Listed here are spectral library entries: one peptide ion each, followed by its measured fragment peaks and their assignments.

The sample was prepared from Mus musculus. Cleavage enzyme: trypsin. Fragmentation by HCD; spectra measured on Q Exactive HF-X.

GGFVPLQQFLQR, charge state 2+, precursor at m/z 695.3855
- 110.072 (315)
- 120.081 (1000) (imm. F)
- 129.102 (184)
- 136.076 (215)
- 175.119 (153) (y1+)
- 183.149 (163) (int PL-CO)
- 201.124 (67)
- 211.144 (94) (int PL)
- 217.101 (48)
- 219.150 (82)
- 262.119 (622) (b3+)
- 303.179 (42) (y2+)
- 308.171 (70)
- 333.192 (145) (a4+)
- 339.203 (51) (int PLQ)
- 361.186 (32) (b4+)
- 379.245 (22)
- 407.242 (55)
- 416.261 (38) (y3+)
- 444.258 (25)
- 467.265 (25) (int PLQQ)
- 515.296 (211) (y8++)
- 563.332 (52) (y4+)
- 564.830 (24) (y9++)
- 579.327 (34)
- 586.334 (25)
- 631.810 (302)
- 691.389 (75) (y5+)
- 703.355 (20)
- 726.346 (32)
- 802.425 (24) (y6-NH3+)
- 819.447 (145) (y6+)
- 824.421 (35)
- 832.385 (37)
- 932.537 (64) (y7+)
- 1012.554 (24) (y8-NH3+)
- 1029.584 (833) (y8+)
- 1109.541 (64)
- 1244.591 (23)
- 1378.705 (26)
ID confidence: 0.99

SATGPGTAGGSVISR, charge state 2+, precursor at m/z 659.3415
- 129.102 (1000)
- 154.098 (520)
- 155.082 (851)
- 172.108 (745)
- 175.119 (973) (y1+)
- 182.093 (509)
- 200.103 (367)
- 217.083 (150)
- 232.141 (216)
- 246.156 (182)
- 273.672 (236)
- 299.136 (236) (b4-H2O+)
- 313.151 (93) (int TGPG)
- 331.183 (144)
- 360.235 (357)
- 413.232 (392)
- 456.721 (231)
- 459.304 (100)
- 492.268 (282) (y11-H2O++)
- 501.273 (640) (y11++)
- 504.271 (399)
- 529.781 (230) (y12++)
- 546.337 (369)
- 638.008 (430)
- 652.693 (396)
- 653.026 (559)
- 675.379 (642) (y7+)
- 728.341 (326)
- 746.417 (478) (y8+)
- 763.863 (378)
- 807.379 (494)
- 847.468 (185) (y9+)
- 850.895 (807)
- 904.488 (191) (y10+)
- 944.929 (146)
- 945.427 (193)
- 980.446 (202)
- 1001.539 (288) (y11+)
- 1029.986 (112)
- 1058.564 (147) (y12+)
ID confidence: 0.99

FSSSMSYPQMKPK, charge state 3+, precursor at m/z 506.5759
- 120.081 (1000) (imm. F)
- 129.102 (250) (y1-H2O+)
- 130.087 (84) (y1-NH3+)
- 136.076 (571) (imm. Y)
- 147.113 (161) (y1+)
- 175.119 (182)
- 207.113 (179) (a2+)
- 226.119 (129) (int PQ)
- 235.107 (67) (b2+)
- 244.166 (142) (y2+)
- 249.160 (98)
- 273.135 (99)
- 357.161 (62) (int PQM)
- 364.709 (110) (y6++)
- 372.261 (41) (y3+)
- 375.131 (36)
- 388.235 (34)
- 409.220 (48)
- 413.896 (38)
- 455.196 (36)
- 485.269 (99)
- 497.813 (50)
- 498.249 (105)
- 538.262 (65)
- 566.293 (67)
- 619.841 (68)
- 620.342 (233)
- 629.825 (36)
- 649.330 (64)
- 701.319 (96)
- 713.329 (75)
- 728.412 (258) (y6+)
- 739.442 (25)
- 814.409 (85)
- 827.464 (37)
- 845.393 (30)
- 868.485 (16)
- 891.474 (34) (y7+)
- 909.396 (40)
- 978.508 (53) (y8+)
ID confidence: 0.99

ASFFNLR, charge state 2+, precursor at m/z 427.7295
- 70.066 (26)
- 72.081 (38)
- 84.082 (20)
- 86.097 (161) (imm. L/I)
- 99.092 (123)
- 120.081 (86) (imm. F)
- 129.102 (25)
- 131.081 (18) (a2+)
- 136.076 (43)
- 143.118 (21)
- 175.119 (21) (y1+)
- 207.113 (17)
- 212.176 (35)
- 215.114 (14)
- 237.123 (11)
- 269.186 (34)
- 299.139 (15)
- 300.142 (44)
- 367.270 (249)
- 402.246 (20) (y3+)
- 409.292 (1000)
- 549.314 (37) (y4+)
- 696.383 (19) (y5+)
ID confidence: 0.98